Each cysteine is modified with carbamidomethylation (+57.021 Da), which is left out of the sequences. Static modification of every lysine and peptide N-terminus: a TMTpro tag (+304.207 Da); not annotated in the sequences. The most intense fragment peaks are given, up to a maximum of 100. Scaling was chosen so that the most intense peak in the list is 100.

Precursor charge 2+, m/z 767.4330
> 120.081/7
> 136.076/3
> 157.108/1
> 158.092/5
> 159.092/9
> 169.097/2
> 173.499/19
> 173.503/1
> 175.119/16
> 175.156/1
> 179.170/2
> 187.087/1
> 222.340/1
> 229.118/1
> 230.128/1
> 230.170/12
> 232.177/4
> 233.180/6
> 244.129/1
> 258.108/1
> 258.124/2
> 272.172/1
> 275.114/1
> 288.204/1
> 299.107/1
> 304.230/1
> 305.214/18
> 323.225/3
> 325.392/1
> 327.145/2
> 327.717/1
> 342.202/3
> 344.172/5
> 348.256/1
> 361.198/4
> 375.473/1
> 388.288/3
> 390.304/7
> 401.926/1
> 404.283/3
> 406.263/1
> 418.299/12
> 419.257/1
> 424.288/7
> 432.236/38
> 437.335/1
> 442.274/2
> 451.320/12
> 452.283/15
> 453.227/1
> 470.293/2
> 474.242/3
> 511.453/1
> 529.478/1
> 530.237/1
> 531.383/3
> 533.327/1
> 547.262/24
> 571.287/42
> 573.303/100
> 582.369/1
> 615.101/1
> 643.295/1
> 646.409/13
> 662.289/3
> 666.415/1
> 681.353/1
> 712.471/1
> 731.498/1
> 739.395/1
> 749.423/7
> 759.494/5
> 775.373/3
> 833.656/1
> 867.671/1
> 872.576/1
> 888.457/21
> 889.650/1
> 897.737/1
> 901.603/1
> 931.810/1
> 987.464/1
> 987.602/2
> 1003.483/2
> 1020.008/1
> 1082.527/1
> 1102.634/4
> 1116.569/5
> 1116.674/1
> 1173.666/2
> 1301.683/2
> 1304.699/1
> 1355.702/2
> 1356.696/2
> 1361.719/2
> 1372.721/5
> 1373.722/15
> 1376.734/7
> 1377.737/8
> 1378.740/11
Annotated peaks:
y_1	175.119
y_2	361.198
y_3	432.236
y_4	547.262
y_5	662.289
y_6	775.373
y_7	888.457
y_8	1003.483
y_9	1116.569
b_1	418.299
b_2	531.383
b_3	646.409
b_4	759.494
b_5	872.576
b_6	987.602
b_7	1102.634
b_8	1173.666
y_1-H2O	157.108
y_1-NH3	158.092
y_2-NH3	344.172
y_4-NH3	530.237
a_1	390.304
a_4	731.498
internal-LDL	342.202
imm(W)	159.092
cleaved tag	305.214
Sequence: ILDLIDDAWR [99%]
Modified residues: only the fixed ones; Calculated monoisotopic mass: 1532.8523 Da; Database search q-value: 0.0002; Protein match: Anaphase-promoting complex subunit 13 (Anapc13, A6I2H8); Location: 11-20; Species: Rattus norvegicus

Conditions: Organism(s): Rattus norvegicus. Enzymatic digestion was performed using trypsin. Setup: Orbitrap Fusion, HCD.